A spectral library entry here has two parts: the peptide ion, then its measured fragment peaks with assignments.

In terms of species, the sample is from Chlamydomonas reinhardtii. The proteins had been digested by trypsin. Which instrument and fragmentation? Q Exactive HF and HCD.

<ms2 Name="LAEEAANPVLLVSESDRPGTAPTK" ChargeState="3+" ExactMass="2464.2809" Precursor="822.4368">
<MZ>101.071 102.056 110.072 120.081 129.102 130.086 136.076 147.102 147.113 155.082 157.134 159.091 169.134 173.092 175.119 185.129 186.088 197.128 199.108 201.087 203.128 211.144 212.103 227.103 231.097 241.083 257.125 259.093 267.149 272.125 283.141 295.144 304.162 310.212 311.172 312.120 314.172 330.130 345.214 367.196 382.208 383.156 395.303 401.167 401.286 410.172 423.296 433.204 443.215 469.228 514.249 522.365 537.342 546.291 615.318 617.326 623.306 671.375 672.840 692.367 716.395 729.389 740.891 761.415 785.926 813.420 813.910 827.475 847.432 874.502 875.495 883.987 904.459 931.484 941.005 961.477 976.518 977.508 1011.562 1012.042 1012.552 1029.537 1030.524 1076.567 1121.510 1140.614 1141.587 1158.578 1227.609 1236.537 1245.607 1326.669 1344.676 1351.562 1383.705 1457.765 1459.749 1570.845 1766.978 1767.943</MZ>
<rel_int>7 14 9 63 7 7 12 24 14 6 67 19 22 12 26 79 10 27 8 35 6 6 12 7 8 13 8 27 40 8 9 13 11 32 17 22 22 32 29 5 6 12 7 17 9 7 18 14 9 8 7 8 6 8 100 22 7 11 6 9 14 11 20 12 19 8 6 15 6 5 11 65 9 6 15 30 18 10 10 13 26 12 7 6 15 8 9 12 6 13 58 6 36 22 6 29 10 20 9 6</rel_int>
<ion>"" "imm. E" "" "" "y1-H2O" "y1-NH3" "" "" "y1" "" "a2" "" "" "" "" "b2" "" "" "" "" "" "" "" "" "" "" "internal AAN" "" "" "internal EAA" "internal ANP" "" "" "internal PVL" "internal NPV" "internal AEE-H2O" "b3" "internal AEE" "y3" "" "internal ANPV" "" "" "internal AEEA" "" "" "internal PVLL" "" "b4" "" "b5" "internal PVLLV" "" "" "" "" "y12^2" "y7" "y13^2" "" "" "y14^2" "" "" "y15^2" "" "" "y8" "" "" "" "y17^2" "" "" "y18^2" "" "y19^2" "" "" "y20^2" "y20^2 M+1" "y10" "" "y21^2" "" "" "" "y11" "y12-H2O" "" "y12" "y13-H2O" "y13" "" "" "y14" "" "y15" "y17" ""</ion>
</ms2>
Confidence: 0.99